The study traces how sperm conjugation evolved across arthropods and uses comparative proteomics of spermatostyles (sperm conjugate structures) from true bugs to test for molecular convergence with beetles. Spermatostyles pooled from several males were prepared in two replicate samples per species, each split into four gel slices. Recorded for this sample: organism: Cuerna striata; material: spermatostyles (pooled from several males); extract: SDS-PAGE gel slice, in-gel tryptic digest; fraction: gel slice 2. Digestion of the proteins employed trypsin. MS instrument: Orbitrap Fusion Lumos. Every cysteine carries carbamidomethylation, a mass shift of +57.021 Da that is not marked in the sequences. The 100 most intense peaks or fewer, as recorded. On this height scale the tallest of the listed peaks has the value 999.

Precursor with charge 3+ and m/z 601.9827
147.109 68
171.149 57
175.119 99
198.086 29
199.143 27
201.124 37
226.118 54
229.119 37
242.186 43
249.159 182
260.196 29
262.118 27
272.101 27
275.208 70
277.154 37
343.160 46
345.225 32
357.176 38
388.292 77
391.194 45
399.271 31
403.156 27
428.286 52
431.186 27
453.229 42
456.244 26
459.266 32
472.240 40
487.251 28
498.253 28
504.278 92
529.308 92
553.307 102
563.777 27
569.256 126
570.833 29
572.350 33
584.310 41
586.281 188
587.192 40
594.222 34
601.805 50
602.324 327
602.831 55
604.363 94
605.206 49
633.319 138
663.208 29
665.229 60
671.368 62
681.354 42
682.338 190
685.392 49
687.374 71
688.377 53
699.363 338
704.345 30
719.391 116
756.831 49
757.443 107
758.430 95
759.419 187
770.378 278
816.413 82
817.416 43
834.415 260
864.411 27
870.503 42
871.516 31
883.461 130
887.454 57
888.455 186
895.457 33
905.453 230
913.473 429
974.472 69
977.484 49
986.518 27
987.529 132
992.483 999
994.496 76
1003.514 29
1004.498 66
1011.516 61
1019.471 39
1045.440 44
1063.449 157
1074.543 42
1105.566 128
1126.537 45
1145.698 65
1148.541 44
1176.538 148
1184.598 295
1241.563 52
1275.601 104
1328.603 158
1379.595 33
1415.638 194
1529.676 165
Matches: {"DKVENLLSADDSELKK": 0.99}
Modified residues: none
Formula: C76H130N20O30
Calculated mass: 1802.9262 Da
Precursor mass error: +0.1 ppm
Cleavages seen: 10 of 15
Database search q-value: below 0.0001
Protein: Uncharacterized protein (g.30738, A0A1B6GQB2)
Precursor neutral mass: 1802.926 Da
Order not shown by the fragments: D1-E4, S12-E13
Assigned peaks: 226.118: b2-H2O; 275.208: y2; 343.160: int. VEN; 357.176: int. ENL; 388.292: y3; 453.229: y8^2; 456.244: int. VENL; 472.240: b4; 569.256: b5-NH3; 586.281: b5; 604.363: y5; 671.368: a6; 681.354: b6-H2O; 682.338: b6-NH3; 699.363: b6; 719.391: y6; 816.413: y7-H2O; 817.416: y7-H2O isotope; 834.415: y7; 905.453: y8; 974.472: y9-H2O; 992.483: y9; 1105.566: y10
Likely interfering peptide: LYNSSDDQLHELTDR (3+), giving 175.119: y1; 277.154: b2; 391.194: b3; 504.278: y4; 633.319: y5; 770.378: y6; 883.461: y7; 1011.516: y8; 1126.537: y9; 1241.563: y10; 1328.603: y11; 1415.638: b12; 1529.676: y13